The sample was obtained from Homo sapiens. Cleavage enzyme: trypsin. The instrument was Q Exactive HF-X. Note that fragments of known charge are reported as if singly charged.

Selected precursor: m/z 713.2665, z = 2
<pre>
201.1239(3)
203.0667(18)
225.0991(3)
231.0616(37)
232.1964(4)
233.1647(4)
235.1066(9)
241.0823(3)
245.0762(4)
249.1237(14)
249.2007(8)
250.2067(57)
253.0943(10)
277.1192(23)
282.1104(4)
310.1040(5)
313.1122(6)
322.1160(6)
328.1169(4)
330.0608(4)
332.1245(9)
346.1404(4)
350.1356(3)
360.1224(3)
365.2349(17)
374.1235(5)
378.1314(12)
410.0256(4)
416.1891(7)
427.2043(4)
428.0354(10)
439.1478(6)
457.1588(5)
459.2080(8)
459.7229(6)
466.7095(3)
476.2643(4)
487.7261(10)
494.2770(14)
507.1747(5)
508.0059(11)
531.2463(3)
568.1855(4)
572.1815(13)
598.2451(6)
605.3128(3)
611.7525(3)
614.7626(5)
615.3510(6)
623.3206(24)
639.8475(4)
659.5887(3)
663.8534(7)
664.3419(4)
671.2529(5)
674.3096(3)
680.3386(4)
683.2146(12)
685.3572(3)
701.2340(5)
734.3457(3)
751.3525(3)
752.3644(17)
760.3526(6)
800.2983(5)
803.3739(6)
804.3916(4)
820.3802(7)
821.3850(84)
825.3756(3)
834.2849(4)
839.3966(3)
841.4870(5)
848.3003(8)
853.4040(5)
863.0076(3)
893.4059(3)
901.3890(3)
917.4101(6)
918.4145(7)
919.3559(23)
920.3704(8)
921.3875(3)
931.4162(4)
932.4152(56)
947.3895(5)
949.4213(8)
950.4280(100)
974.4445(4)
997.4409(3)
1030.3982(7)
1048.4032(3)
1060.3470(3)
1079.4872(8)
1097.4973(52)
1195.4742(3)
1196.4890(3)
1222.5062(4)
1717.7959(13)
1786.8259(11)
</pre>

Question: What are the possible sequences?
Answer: DDFES(ph)EEEDVK(+4)
Confidence: 99%

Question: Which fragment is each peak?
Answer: {"950.4280": "y8-H3PO4", "821.3850": "y7-H3PO4", "250.2067": "y2", "1097.4973": "y9-H3PO4", "231.0616": "b2", "623.3206": "y5", "277.1192": "int(FE)", "919.3559": "y7", "203.0667": "a2", "752.3644": "y6", "365.2349": "y3", "494.2770": "y4", "249.1237": "int(FE-CO)", "378.1314": "b3", "920.3704": "y7 M+1", "1030.3982": "y8-H2O", "598.2451": "y9²⁺", "507.1747": "b4", "374.1235": "int(EED)", "834.2849": "b7-H3PO4", "232.1964": "y2-H2O", "476.2643": "y4-H2O", "245.0762": "int(ED)", "605.3128": "y5-H2O", "921.3875": "y7 M+2", "350.1356": "a3", "1196.4890": "y9 M+1", "734.3457": "y6-H2O", "1195.4742": "y9", "1048.4032": "y8", "360.1224": "b3-H2O"}

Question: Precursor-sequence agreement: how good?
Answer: Calc. m/z 713.2658, error +1.0 ppm.

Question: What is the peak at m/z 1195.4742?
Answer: Assignment for m/z 1195.4742: y9, i.e. the last 9 residues (FESEEEDVK), charge 1+.

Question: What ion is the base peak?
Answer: m/z 950.4280 = y8-H3PO4; the last 8 residues (ESEEEDVK), charge 1+ after loss of phosphoric acid.

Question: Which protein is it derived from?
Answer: E3 ubiquitin-protein ligase RBBP6 (RBBP6, Q7Z6E9), residues 1324 to 1334.